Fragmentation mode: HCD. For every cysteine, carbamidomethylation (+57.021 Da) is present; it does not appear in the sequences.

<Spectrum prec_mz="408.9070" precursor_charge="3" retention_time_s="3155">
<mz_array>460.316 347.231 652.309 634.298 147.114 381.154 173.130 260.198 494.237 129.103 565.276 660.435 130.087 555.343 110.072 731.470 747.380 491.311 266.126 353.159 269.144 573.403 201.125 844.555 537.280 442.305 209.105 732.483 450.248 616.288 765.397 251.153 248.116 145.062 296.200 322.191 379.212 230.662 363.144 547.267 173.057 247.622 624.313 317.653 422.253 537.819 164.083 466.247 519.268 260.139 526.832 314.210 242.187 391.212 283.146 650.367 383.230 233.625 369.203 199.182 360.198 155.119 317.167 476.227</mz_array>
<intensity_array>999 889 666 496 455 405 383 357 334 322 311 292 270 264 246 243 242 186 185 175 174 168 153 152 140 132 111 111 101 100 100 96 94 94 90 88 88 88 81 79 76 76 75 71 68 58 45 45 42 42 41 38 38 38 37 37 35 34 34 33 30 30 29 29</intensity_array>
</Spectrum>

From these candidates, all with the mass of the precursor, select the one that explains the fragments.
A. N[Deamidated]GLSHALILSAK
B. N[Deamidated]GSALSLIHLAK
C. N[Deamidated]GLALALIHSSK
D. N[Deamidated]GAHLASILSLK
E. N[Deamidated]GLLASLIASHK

D, namely N[Deamidated]GAHLASILSLK. The b and y ion matches total 4 for A, 4 for B, 4 for C, 19 for D and 4 for E.

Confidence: 99%
Assignments: 110.07 = imm. H | 129.10 = y1-H2O | 130.09 = y1-NH3 | 145.06 = a2 | 147.11 = y1 | 173.06 = b2 | 173.13 = internal SI-CO | 201.13 = internal SI | 209.11 = internal AH | 230.66 = y4(2+) | 242.19 = y2-H2O | 247.62 = b5(2+) | 251.15 = internal HL | 260.20 = y2 | 266.13 = internal GAH | 296.20 = internal SIL-H2O | 314.21 = internal SIL | 317.65 = b7-H2O(2+) | 322.19 = internal AHL | 347.23 = y3 | 353.16 = a4 | 363.14 = b4-H2O | 379.21 = internal GAHL | 381.15 = b4 | 442.31 = y4-H2O | 460.32 = y4 | 466.25 = a5 | 476.23 = b5-H2O | 491.31 = y9(2+) | 494.24 = b5 | 526.83 = y10(2+) | 537.28 = a6 | 547.27 = b6-H2O | 555.34 = y11(2+) | 565.28 = b6 | 573.40 = y5 | 624.31 = a7 | 634.30 = b7-H2O | 652.31 = b7 | 660.44 = y6 | 731.47 = y7 | 747.38 = b8-H2O | 765.40 = b8 | 844.56 = y8